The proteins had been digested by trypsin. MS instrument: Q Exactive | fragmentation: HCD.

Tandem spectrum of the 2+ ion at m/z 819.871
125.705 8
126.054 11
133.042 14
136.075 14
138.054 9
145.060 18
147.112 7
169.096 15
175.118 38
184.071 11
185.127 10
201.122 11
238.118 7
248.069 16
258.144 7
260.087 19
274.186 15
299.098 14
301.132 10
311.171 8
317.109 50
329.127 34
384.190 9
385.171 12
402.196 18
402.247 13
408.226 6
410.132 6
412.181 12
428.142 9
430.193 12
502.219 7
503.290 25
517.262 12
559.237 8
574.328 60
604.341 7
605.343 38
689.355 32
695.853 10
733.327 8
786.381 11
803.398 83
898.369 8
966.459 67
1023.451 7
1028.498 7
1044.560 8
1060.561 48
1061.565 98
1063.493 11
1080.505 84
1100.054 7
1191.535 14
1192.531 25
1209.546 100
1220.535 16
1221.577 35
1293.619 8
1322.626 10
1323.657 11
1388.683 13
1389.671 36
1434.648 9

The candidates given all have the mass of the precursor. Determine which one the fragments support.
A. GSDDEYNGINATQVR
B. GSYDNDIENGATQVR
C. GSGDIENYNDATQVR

The answer is C. b and y ions matched in the spectrum: 7 for A, 6 for B and 15 for C.

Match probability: 0.99
Peak labels:
136.075	imm Y
145.060	b2
175.118	y1
184.071	b3-H2O
260.087	int(SGD)
274.186	y2
299.098	b4-H2O
317.109	b4
402.196	a5
402.247	y3
412.181	b5-H2O
430.193	b5
503.290	y4
559.237	b6
574.328	y5
689.355	y6
803.398	y7
966.459	y8
1080.505	y9
1191.535	y10-H2O
1192.531	y10-NH3
1209.546	y10
1322.626	y11